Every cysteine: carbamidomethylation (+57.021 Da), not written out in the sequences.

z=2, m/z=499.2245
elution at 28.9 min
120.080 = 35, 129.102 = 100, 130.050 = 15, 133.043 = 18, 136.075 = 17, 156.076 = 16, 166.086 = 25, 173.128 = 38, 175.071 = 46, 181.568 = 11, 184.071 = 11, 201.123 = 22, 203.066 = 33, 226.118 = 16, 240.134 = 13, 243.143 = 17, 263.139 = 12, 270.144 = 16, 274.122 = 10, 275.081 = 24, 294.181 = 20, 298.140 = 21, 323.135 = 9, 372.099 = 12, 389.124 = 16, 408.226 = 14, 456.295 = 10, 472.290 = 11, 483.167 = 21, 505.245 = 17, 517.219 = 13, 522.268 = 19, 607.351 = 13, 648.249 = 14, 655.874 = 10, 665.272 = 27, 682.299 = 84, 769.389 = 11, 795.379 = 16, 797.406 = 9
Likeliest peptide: DSICNNKF
Assignment confidence: 0.99
Calculated mass: 996.4335 Da
Precursor error: +1.0 ppm
Explained intensity: 60%
Bond coverage: 6 of 7
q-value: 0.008
Protein match: Guanine nucleotide-binding protein G(o) subunit alpha (GNAO1, P09471)
Ion assignments:
120.080 imm F
133.043 imm C(cam)
166.086 y1
173.128 int. SI-CO
175.071 a2
201.123 int. SI
203.066 b2
243.143 int. NK
274.122 int. IC
275.081 int. CN
294.181 y2
298.140 b3-H2O
389.124 int. CNN
408.226 y3
505.245 y4-NH3
517.219 int. CNNK
522.268 y4
665.272 y5-NH3
682.299 y5
795.379 y6

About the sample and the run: The material is from Homo sapiens. The protein sample was treated with chymotrypsin for digestion. The mass spectrometer used was Orbitrap Eclipse, with HCD as the fragmentation method.